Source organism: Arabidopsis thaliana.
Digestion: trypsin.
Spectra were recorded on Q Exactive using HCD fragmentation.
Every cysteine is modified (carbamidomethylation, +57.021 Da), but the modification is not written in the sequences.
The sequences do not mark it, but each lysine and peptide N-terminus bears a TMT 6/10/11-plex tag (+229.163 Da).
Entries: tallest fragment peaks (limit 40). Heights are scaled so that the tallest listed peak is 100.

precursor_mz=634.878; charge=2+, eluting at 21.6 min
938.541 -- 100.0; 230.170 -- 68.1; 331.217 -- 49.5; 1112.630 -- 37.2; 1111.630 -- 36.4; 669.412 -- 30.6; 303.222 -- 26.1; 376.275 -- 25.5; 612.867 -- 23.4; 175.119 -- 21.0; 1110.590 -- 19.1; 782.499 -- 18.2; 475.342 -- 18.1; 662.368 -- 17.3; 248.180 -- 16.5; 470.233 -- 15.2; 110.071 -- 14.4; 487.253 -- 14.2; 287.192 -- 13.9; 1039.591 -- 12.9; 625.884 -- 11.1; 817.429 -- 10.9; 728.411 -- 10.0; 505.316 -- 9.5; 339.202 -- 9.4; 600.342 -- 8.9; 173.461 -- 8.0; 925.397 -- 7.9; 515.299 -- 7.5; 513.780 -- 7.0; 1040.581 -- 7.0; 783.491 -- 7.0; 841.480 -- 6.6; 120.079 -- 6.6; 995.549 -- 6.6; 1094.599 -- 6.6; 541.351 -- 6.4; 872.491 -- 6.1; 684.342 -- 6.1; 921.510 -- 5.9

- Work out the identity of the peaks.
  y1 +R = 175.119, y5 = 487.253, y6 +L = 600.342, y7 +Q = 728.411, y8 +L = 841.480, y9 +P = 938.541, b1 +T = 331.217, b3 +PL = 541.351, b4 +Q = 669.412, b5 +L = 782.499, y5-NH3 = 470.233, y9-NH3 = 921.510, a1 = 303.222, prec-H2O 2+ = 625.884, int. PLQ = 339.202, intact tag = 230.170

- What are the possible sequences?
  #1 TPLQLPSGAR, probability 99%

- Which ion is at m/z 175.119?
  m/z 175.119 is assigned as y1, that is, the last residue (R), charge 1+.

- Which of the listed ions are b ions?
  b1, b3, b4 and b5.

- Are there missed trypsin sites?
  There are none.

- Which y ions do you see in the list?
  y1, y5, y6, y7, y8 and y9.